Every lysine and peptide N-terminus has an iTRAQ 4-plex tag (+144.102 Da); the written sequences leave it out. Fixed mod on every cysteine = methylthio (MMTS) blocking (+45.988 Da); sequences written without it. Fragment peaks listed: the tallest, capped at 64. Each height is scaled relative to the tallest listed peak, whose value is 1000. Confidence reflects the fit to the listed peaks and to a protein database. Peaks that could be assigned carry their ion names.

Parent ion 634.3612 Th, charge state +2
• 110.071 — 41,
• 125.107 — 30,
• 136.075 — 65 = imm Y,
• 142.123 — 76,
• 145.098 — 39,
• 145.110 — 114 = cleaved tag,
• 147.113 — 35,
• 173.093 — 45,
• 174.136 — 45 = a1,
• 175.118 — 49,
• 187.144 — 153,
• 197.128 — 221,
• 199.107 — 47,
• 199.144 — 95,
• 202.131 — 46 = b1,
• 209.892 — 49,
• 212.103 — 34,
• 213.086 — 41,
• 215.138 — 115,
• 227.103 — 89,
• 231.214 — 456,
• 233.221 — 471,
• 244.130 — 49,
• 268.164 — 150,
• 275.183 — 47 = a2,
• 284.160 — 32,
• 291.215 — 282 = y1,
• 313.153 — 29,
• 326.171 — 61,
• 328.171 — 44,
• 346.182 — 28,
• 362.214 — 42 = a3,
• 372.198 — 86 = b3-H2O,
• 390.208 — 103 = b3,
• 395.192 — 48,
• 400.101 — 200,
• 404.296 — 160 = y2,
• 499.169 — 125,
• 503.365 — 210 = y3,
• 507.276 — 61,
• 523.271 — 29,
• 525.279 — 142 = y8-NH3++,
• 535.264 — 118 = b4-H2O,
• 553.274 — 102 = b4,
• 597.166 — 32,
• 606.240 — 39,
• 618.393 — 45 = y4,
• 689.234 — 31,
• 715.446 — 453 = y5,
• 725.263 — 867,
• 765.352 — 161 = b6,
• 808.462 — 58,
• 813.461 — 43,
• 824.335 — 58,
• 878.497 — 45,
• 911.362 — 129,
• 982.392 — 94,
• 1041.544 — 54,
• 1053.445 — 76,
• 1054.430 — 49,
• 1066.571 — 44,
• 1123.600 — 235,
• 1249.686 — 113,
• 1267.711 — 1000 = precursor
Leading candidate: GTSYPDVLK
How sure: 99%
Mods: only the fixed ones; Monoisotopic mass: 1266.7063 Da; Intensity explained: 40%; Backbone bonds with an ion: 7 of 8; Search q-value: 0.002; Protein match: Serine protease 1 (PRSS1, P00760); Protein's organism: Bos taurus; Peptide ends: one end was not made by the enzyme; Residues whose order the peaks leave open: T2-S3

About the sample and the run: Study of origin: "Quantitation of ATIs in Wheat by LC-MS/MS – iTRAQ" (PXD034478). The study covers Triticum aestivum and Triticum turgidum subsp. durum. Experimental condition: material: wholemeal flour (grain); extract: total extractable protein (50% 1-propanol, Tris-HCl, DTT), tryptic peptides; itraq mix: control cultivar (114, 116) and ATI-silenced line (115, 117). Protein digestion was performed with trypsin. Acquisition instrument: Q Exactive HF.